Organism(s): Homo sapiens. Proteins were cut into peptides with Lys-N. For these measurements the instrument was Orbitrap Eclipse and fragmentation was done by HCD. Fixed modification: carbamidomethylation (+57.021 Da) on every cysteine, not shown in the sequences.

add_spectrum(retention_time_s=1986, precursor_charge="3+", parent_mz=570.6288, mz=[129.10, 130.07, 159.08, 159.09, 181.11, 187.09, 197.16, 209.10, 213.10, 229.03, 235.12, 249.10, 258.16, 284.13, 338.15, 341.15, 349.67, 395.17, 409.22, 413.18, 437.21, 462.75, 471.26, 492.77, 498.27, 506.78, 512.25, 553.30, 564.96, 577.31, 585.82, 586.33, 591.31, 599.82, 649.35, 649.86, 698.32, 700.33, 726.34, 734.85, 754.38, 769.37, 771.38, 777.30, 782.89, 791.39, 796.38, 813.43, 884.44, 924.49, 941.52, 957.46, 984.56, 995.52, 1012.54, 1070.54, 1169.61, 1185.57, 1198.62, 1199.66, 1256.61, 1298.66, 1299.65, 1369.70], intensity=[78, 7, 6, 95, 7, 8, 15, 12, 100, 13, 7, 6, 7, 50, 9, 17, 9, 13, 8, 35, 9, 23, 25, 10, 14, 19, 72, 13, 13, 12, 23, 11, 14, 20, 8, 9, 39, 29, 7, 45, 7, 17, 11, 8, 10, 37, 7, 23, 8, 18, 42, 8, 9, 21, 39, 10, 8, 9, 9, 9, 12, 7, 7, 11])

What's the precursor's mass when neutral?
Evaluating 3 × (m/z − 1.00728) gives 1708.865 Da.

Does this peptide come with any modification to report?
No, nothing to report.

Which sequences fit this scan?
KIVRASNGDAWVEAHG [0.99]

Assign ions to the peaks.
y2 at 213.10; y3 at 284.13; y4 at 413.18; y5 at 512.25; y6 at 698.32; y6^2 at 349.67; y7 at 769.37; y14^2 at 734.85; y15^2 at 791.39; b9 at 941.52; b9^2 at 471.26; b10 at 1012.54; b10^2 at 506.78; b11 at 1198.62; b11^2 at 599.82; b12^2 at 649.35; y4-H2O at 395.17; y14-NH3^2 at 726.34; y15-NH3^2 at 782.89; b9-NH3 at 924.49; b9-NH3^2 at 462.75; b10-NH3 at 995.52; b10-NH3^2 at 498.27; b11-NH3^2 at 591.31; a10 at 984.56; precursor-NH3^3 at 564.96; internal-AS at 159.08; internal-AH-CO at 181.11; internal-AH at 209.10; internal-EAH at 338.15; internal-VEAH at 437.21; imm. W at 159.09; b12^2 iso1 at 649.86

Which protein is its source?
Stress-70 protein, mitochondrial (HSPA9, P38646), residues 143 to 158.

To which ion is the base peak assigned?
The peak at m/z 213.10 is y2: the last 2 residues (HG), charge 1+.